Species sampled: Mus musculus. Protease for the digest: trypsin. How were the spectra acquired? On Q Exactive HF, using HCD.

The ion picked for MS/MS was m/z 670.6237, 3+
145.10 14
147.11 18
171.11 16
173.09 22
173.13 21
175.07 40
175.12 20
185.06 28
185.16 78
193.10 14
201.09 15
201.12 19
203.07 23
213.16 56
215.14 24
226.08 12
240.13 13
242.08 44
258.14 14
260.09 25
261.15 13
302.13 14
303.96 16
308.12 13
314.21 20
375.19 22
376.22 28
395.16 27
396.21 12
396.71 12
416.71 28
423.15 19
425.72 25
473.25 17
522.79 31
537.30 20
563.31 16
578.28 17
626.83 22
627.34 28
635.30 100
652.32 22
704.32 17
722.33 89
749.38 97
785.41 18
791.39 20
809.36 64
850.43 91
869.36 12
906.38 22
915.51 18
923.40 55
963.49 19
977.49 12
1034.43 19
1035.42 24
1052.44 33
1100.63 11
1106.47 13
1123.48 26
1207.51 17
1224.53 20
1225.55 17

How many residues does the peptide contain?
Length: 19 residues.

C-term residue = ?
K, lysine.

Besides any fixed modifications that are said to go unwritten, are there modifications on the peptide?
Negative.

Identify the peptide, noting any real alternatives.
* DSGYYSLTAENSSGSDTQK 99%

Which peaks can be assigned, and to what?
145.10	internal-TA-CO
147.11	y1
173.09	internal-TA
173.13	internal-SL-CO
175.07	a2
185.06	b2-H2O
201.09	internal-AE
201.12	internal-SL
203.07	b2
215.14	internal-LT
242.08	b3-H2O
258.14	y2-NH3
260.09	b3
302.13	internal-TAE
308.12	internal-SGY
376.22	y3
395.16	a4
423.15	b4
578.28	y5
635.30	y6
704.32	y7-H2O
722.33	y7
809.36	y8
869.36	b8-H2O
906.38	y9-NH3
923.40	y9
1034.43	y10-H2O
1035.42	y10-NH3
1052.44	y10
1123.48	y11
1207.51	y12-NH3
1224.53	y12

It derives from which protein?
Titin (Ttn, A2ASS6), residues 20754 to 20772.

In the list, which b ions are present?
b2, b3 and b4.

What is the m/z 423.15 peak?
Ion b4 is the peak at m/z 423.15: the first 4 residues (DSGY), charge 1+.